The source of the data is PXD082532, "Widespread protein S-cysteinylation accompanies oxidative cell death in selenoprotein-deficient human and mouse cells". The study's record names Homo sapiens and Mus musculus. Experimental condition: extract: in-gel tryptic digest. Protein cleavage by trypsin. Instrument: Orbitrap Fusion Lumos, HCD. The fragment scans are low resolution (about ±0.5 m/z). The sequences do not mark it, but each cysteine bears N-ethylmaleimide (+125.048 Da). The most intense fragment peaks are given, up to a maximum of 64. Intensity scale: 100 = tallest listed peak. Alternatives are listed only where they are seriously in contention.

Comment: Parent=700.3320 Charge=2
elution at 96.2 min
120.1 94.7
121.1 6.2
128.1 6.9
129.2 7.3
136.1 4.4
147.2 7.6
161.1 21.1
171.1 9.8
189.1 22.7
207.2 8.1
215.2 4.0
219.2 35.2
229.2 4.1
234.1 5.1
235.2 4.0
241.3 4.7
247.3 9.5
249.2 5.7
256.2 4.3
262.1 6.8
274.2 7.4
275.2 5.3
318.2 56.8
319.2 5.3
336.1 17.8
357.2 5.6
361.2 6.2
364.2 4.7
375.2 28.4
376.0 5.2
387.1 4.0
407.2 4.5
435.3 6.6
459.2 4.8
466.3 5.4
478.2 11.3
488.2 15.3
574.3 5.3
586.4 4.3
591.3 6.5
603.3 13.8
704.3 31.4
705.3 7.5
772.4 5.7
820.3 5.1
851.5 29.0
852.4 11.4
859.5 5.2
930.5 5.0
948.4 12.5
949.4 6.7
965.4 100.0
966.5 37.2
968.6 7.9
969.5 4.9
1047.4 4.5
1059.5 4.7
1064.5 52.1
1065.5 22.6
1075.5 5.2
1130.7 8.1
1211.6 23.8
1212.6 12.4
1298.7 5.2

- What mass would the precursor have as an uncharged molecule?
  1398.649 Da [(m/z − 1.00728) × 2].

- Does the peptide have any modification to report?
  Nope.

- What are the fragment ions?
  147.2 [y_1 +K]; 375.2 [y_2 +C]; 488.2 [y_3 +I]; 603.3 [y_4 +D]; 704.3 [y_5 +T]; 851.5 [y_6 +F]; 965.4 [y_7 +N]; 1064.5 [y_8 +V]; 1211.6 [y_9 +F]; 1298.7 [y_10 +S]; 189.1 [b_2 +TS]; 336.1 [b_3 +F]; 435.3 [b_4 +V]; 357.2 [y_2-H2O]; 948.4 [y_7-NH3]; 1047.4 [y_8-NH3]; 171.1 [b_2-H2O]; 318.2 [b_3-H2O]; 161.1 [a_2]; 407.2 [a_4]; 120.1 [immonium F]; 376.0 [y_2 M+1]; 705.3 [y_5 M+1]; 852.4 [y_6 M+1]; 949.4 [y_7-NH3 M+1]; 966.5 [y_7 M+1]; 1065.5 [y_8 M+1]; 1212.6 [y_9 M+1]

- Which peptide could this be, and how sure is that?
  TSFVNFTDICK (confidence 99%)